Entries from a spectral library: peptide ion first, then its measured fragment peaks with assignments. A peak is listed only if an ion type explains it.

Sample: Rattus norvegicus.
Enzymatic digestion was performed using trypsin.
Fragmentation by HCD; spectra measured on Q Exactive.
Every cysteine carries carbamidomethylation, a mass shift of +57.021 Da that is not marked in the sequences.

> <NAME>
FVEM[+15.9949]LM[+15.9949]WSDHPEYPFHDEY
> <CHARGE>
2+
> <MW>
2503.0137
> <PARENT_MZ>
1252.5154
Mass|int|label
219.150|32|a2
247.144|18|b2
253.094|18|DH internal
261.126|15|M[+15.9949]L internal
376.187|22|b3
523.219|20|b4
563.209|75|y4
719.342|16|b6-64
783.336|16|b6
789.321|16|y6-18
807.333|100|y6
970.399|30|y7
1196.484|88|y9
1244.532|22|b10-64
1333.536|25|y10
1535.589|40|y12
1633.690|23|b13-64
1697.682|24|b13
1721.664|46|y13
1804.707|21|y14-64
Probability correct: 99%

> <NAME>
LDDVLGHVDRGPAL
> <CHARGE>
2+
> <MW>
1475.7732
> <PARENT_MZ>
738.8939
Mass|int|label
201.124|41|a2
229.119|20|b2
344.145|75|b3
415.217|27|a4
443.214|30|b4
628.343|30|y6
727.412|32|y7
864.477|33|y8
921.491|100|y9
1034.572|42|y10
Probability correct: 99%

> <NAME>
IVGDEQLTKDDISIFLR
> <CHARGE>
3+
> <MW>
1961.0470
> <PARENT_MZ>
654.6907
Mass|int|label
173.056|8|GD internal
173.129|9|IS-28 internal
175.119|17|y1
185.165|100|a2
201.124|11|IS internal
213.160|31|b2
229.117|4|DI internal
230.150|5|TK internal
240.098|10|EQ-18 internal
242.150|5|QL internal
258.109|8|EQ internal
288.202|6|y2
302.098|7|GDE internal
373.133|4|DEQ internal
430.154|12|GDEQ internal
435.274|11|y3
548.354|6|y4
635.386|21|y5
642.312|5|b6
748.473|15|y6
789.422|5|y13(2+)
863.491|11|y7
875.456|42|y15(2+)
924.983|10|y16(2+)
978.527|31|y8
1106.620|24|y9
1207.665|44|y10
1214.585|4|b11
1320.749|14|y11
Probability correct: 99%